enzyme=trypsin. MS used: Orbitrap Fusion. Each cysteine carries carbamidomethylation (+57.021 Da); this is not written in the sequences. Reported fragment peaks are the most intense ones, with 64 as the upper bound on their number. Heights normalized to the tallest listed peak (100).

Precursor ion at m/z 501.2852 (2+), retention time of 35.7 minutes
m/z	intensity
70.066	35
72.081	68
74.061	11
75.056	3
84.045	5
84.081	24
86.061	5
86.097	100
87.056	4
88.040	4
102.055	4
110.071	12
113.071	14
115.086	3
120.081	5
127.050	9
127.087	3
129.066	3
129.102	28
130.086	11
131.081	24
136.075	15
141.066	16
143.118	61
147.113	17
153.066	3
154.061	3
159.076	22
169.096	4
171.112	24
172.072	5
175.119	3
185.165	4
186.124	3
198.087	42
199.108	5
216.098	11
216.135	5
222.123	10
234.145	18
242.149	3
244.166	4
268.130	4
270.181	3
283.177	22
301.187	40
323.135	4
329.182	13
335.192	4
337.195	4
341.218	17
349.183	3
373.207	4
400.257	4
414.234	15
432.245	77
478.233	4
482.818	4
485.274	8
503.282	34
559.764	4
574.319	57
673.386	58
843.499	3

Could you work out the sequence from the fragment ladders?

Neutral mass 1000.556 Da (precursor m/z 501.2852, 2+).

From a start of water plus a proton (19.018), the y ions read from the C-terminal end:
y1 147.113: +128.095 = K
y2 234.145: +87.032 = S
y3 335.192: +101.047 = T
y4 432.245: +97.053 = P
y5 503.282: +71.037 = A
y6 574.319: +71.037 = A
y7 673.386: +99.067 = V
y9 843.499: +170.113 = perhaps A + V, or G + L/I (order unknown)
How far from the last y ion to MH+? 158.06 = perhaps A + S, or G + T (order unknown)

Reading from the N-terminal end, the b series starts at a proton (1.007):
b2 159.076: +158.069 = perhaps A + S, or G + T (order unknown)
b3 216.098: +57.022 = G
b4 329.182: +113.084 = L/I

What the steps support is [158.069]GLVAAPTSK; they leave the rest open. Each L may be isoleucine.

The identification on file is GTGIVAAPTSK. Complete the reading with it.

GT accounts for the 158.069 gap (calc. 158.069).
Calculated mass 1000.555 Da; observed 1000.556 Da.

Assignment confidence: 99%
Assigned peaks: 70.066 [Imm-P] | 72.081 [Imm-V] | 74.061 [Imm-T] | 84.081 [Imm-K-17] | 86.097 [Imm-L/I] | 129.102 [y1-18] | 130.086 [y1-17] | 131.081 [a2] | 141.066 [b2-18] | 143.118 [internal GI-28] | 147.113 [y1] | 159.076 [b2] | 169.096 [internal AP] | 171.112 [internal GI] | 198.087 [b3-18] | 199.108 [internal PT] | 216.098 [b3] | 216.135 [y2-18] | 234.145 [y2] | 242.149 [internal VAA] | 270.181 [internal GIV] | 301.187 [a4] | 329.182 [b4] | 335.192 [y3] | 337.195 [y7^2] | 341.218 [internal GIVA] | 414.234 [y4-18] | 432.245 [y4] | 485.274 [y5-18] | 503.282 [y5] | 574.319 [y6] | 673.386 [y7] | 843.499 [y9]